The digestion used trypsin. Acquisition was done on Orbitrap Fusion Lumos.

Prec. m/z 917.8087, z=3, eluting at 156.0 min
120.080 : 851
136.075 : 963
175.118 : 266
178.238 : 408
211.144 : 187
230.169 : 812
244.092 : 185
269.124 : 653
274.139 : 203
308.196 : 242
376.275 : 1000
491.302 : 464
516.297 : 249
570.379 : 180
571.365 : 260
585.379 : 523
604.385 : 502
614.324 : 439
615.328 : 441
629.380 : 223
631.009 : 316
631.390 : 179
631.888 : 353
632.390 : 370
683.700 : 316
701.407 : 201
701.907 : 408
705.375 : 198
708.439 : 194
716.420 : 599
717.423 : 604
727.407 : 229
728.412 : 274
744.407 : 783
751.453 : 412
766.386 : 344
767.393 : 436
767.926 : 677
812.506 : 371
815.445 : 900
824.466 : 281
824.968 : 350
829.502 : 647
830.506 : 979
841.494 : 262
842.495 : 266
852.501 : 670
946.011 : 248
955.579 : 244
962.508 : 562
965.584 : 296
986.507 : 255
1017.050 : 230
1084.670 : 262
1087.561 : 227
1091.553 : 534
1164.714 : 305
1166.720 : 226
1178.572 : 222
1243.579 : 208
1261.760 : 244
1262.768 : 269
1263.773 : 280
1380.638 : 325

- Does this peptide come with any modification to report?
  Yes, the peptide carries a TMT 6/10/11-plex tag on the N-terminus and a TMT 6/10/11-plex tag on K21.

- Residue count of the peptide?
  Residue count: 21.

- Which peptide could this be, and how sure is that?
  1. (tmt)-SQALDAFESSDYTAAITFLDK(tmt), 0.99

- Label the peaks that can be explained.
  120.080: imm. F
136.075: imm. Y
230.169: cleaved tag
376.275: y1
491.302: y2
516.297: b3
604.385: y3
629.380: b4
744.407: b5
751.453: y4
815.445: b6
852.501: y5
962.508: b7
965.584: y6
1091.553: b8
1380.638: b11
Probably mixed in: (tmt)-EILMIPGNVFYTDTSAPSPYFR, charge 3, m/z 916.47; its peaks: y1 175.118, b3 585.379, b4 716.420, y6 766.386, b5 829.502